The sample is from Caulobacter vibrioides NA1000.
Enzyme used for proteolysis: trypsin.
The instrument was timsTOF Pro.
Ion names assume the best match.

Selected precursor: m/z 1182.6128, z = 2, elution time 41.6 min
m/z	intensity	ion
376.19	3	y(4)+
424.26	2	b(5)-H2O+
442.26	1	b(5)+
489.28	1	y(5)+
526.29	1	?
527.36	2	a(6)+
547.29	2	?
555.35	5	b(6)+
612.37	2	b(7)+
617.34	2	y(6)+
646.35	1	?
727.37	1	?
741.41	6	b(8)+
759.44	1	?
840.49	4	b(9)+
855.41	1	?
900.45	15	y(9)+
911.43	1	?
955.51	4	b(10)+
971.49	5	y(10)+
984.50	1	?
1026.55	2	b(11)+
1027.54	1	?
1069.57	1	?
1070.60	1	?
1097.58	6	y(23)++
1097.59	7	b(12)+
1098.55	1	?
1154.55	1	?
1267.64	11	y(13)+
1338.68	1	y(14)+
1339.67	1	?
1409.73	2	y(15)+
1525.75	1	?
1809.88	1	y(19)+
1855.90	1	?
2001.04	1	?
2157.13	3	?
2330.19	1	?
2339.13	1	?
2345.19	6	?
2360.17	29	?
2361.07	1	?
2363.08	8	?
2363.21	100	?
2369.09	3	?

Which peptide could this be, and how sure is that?
GLSALLGEVDAAPAQAPGEQLGGSR
Posterior probability: 99%

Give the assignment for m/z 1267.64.
The peak at m/z 1267.64 belongs to y(13)+, i.e. the last 13 residues (PAQAPGEQLGGSR), charge 1+.

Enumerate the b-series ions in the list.
b5, b6, b7, b8, b9, b10, b11 and b12.